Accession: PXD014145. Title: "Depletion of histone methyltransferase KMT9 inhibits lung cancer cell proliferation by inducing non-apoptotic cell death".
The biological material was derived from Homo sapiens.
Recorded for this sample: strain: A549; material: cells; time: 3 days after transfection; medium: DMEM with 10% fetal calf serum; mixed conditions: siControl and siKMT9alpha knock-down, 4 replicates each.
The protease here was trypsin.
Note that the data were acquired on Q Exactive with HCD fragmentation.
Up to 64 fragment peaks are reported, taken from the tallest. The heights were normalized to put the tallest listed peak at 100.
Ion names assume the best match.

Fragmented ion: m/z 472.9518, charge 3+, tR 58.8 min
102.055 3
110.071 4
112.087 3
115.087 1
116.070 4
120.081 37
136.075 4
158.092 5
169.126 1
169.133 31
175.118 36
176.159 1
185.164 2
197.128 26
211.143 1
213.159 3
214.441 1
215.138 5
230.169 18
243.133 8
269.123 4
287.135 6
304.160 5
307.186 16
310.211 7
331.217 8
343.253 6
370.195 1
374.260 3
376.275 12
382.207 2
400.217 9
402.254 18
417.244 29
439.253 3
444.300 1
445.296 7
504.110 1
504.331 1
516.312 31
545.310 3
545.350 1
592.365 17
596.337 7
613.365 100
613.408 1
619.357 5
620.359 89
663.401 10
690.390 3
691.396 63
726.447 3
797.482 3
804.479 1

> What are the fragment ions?
175.12 = y1 | 304.16 = y2 | 417.24 = y3 | 516.31 = y4 | 613.37 = y5 | 307.19 = y5(2+) | 726.45 = y6 | 797.48 = y7 | 331.22 = b1 | 402.25 = b2 | 620.36 = b4 | 691.40 = b5 | 804.48 = b6 | 158.09 = y1-17 | 287.14 = y2-17 | 400.22 = y3-17 | 596.34 = y5-17 | 374.26 = a2 | 445.30 = a3 | 592.37 = a4 | 663.40 = a5 | 169.13 = PV-28 internal | 185.16 = VL-28 internal | 197.13 = PV internal | 211.14 = LP internal | 213.16 = VL internal | 215.14 = LE-28 internal | 243.13 = LE internal | 310.21 = LPV internal | 439.25 = PVLE internal | 102.06 = imm. E | 112.09 = imm. R-17 | 120.08 = imm. F | 230.17 = whole tag

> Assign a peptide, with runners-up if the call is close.
#1 [TMT6plex]-TAAFALPVLER (99%)

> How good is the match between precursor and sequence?
The mass error is -0.3 ppm, as the calculated m/z is 472.9519.